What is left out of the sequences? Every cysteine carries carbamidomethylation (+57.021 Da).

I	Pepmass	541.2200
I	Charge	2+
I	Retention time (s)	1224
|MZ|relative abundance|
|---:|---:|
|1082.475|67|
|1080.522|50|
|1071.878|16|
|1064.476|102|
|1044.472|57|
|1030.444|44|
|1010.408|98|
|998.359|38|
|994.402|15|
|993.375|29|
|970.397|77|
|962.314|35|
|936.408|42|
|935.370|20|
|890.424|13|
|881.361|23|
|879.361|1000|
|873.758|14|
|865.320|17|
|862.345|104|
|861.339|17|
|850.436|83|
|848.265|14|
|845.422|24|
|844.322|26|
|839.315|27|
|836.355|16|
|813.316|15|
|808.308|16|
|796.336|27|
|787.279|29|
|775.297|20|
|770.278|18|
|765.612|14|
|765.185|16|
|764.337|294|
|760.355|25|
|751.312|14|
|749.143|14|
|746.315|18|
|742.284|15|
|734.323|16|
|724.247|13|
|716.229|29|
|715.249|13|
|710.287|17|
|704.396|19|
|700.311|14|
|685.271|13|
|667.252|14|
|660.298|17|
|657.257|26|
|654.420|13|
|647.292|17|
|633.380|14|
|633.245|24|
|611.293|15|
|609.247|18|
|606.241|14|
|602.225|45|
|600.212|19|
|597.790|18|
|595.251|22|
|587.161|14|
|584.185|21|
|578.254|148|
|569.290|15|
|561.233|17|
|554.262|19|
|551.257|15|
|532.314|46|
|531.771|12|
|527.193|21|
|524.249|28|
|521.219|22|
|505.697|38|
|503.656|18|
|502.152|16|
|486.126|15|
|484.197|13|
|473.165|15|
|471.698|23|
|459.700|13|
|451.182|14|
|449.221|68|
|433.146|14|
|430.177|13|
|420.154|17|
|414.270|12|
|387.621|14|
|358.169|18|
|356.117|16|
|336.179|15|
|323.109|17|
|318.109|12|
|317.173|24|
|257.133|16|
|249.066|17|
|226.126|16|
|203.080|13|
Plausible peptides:
1) AMDWENGMK (confidence 99%)
Modified residues: none | Molecular formula: C45H68N12O15S2 | Calculated mass: 1080.4369 Da | Precursor mass error: -10.5 ppm | Share of listed intensity explained: 48% | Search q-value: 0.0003 | Taxon: Periconia digitata | Observed mass: 1080.425 Da | Residues the ladder does not order: N6-K9
Ion assignments: 879.36 (y7), 764.34 (y6), 578.25 (y5), 862.35 (y7-NH3), 1010.41 (y8), 449.22 (y4), 787.28 (b7-NH3), 993.38 (y8-NH3), 633.25 (b5), 746.32 (y6-H2O), 561.23 (y5-NH3), 861.34 (y7-H2O), 318.11 (b3)

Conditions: The sample material stems from Periconia digitata. Proteomic data were generated to support genome annotation of the fungus Periconia digitata, grown in several liquid media. Mycelium proteins were extracted sequentially with different buffers and analysed by LC-MS/MS. The protease here was trypsin. Instrument = timsTOF Pro.